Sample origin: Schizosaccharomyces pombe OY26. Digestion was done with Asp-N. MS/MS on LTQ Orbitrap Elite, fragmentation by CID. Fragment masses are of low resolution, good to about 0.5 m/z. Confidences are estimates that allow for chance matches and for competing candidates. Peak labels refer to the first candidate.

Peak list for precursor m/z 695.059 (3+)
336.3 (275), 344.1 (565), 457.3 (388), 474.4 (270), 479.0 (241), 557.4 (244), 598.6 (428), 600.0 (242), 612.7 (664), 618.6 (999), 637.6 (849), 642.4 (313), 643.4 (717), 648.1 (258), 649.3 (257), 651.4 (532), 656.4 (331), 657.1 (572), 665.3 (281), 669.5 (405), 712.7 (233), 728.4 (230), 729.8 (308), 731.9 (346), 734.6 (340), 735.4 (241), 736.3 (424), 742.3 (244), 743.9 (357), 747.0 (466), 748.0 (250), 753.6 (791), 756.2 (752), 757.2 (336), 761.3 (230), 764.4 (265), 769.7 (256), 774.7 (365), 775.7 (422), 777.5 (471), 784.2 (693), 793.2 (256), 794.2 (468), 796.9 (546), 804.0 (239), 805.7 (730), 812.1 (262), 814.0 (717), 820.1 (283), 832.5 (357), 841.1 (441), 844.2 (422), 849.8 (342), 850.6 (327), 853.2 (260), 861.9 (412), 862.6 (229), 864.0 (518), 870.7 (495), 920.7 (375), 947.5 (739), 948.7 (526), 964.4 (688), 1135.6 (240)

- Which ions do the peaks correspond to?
  336.3 y5^2 | 344.1 b3 | 457.3 b4 | 479.0 y7^2 | 618.6 y15^3 | 642.4 b11^2 | 651.4 y10^2 | 669.5 b6 | 742.3 b13^2 | 764.4 y12^2 or b7-H2O | 814.0 y13^2 | 870.7 y14^2

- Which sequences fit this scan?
  DDILVLLESEREARRLR
Chance of being right: 0.99

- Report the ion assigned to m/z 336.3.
  The peak at m/z 336.3 comes from y5^2, that is, the last 5 residues (ARRLR), charge 2+.

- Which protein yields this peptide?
  Small ribosomal subunit protein eS28A (rps2801, P0CT79), residues 52 to 68.

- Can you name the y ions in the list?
  y5, y7, y10, y13, y14 and y15.

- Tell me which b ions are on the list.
  b3, b4, b6, b11 and b13.